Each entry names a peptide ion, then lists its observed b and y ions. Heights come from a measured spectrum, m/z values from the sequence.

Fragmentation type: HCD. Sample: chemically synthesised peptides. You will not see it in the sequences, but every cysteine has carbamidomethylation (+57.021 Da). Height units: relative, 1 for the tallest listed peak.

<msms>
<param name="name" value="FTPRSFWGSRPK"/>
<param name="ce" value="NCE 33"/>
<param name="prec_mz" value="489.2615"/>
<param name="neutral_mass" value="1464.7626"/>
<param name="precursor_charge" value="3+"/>
<peak_mz>244.17 249.12 487.30 544.32 560.80 609.33 659.85 730.40 736.38 964.50</peak_mz>
<intensity>0.010 0.060 0.020 0.120 0.010 1.000 0.120 0.030 0.020 0.020</intensity>
<assignment>"y2" "b2" "y4" "y5" "y9^2" "y10^2" "y11^2" "y6" "b6" "y8"</assignment>
</msms>

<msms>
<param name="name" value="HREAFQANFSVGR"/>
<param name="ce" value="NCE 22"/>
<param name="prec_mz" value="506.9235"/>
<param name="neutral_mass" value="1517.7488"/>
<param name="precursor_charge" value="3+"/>
<peak_mz>175.12 232.14 247.63 283.16 294.17 321.16 331.21 340.18 375.70 385.19 418.24 420.71 439.73 477.73 494.25 513.26 551.26 565.31 594.78 613.30 641.32 644.32 672.83 679.35 691.35 750.39 769.37 840.41 878.45 954.45</peak_mz>
<intensity>0.040 0.070 0.030 0.040 0.020 0.090 0.120 0.080 0.050 1.000 0.600 0.800 0.030 0.800 0.040 0.030 0.400 0.510 0.090 0.020 0.160 0.030 0.030 0.520 0.040 0.410 0.120 0.130 0.050 0.060</intensity>
<assignment>"y1" "y2" "b4^2" "y5^2" "b2" "b5^2" "y3" "y6^2" "y7^2" "b6^2" "y4" "b7^2" "y8^2" "b8^2" "b4" "y9^2" "b9^2" "y5" "b10^2" "y11^2" "b5" "b11^2" "b12^2" "y6" "y12^2" "y7" "b6" "b7" "y8" "b8"</assignment>
</msms>

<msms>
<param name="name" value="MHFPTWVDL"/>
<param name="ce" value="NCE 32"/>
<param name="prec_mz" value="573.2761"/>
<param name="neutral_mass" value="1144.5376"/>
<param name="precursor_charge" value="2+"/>
<peak_mz>132.10 247.13 269.11 416.18 614.28 800.35 899.42</peak_mz>
<intensity>0.630 0.890 0.500 1.000 0.250 0.520 0.190</intensity>
<assignment>"y1" "y2" "b2" "b3" "b5" "b6" "b7"</assignment>
</msms>

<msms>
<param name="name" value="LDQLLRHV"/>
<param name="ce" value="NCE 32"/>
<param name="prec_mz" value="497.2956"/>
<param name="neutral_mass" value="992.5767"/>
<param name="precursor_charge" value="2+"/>
<peak_mz>118.09 229.12 255.15 319.21 357.18 383.24 411.25 438.76 440.75 470.26 524.33 637.41 765.47 876.51 880.50</peak_mz>
<intensity>0.090 0.380 0.330 0.050 0.560 0.270 0.430 0.130 0.480 0.130 1.000 1.000 0.830 0.130 0.940</intensity>
<assignment>"y1" "b2" "y2" "y5^2" "b3" "y6^2" "y3" "b7^2" "y7^2" "b4" "y4" "y5" "y6" "b7" "y7"</assignment>
</msms>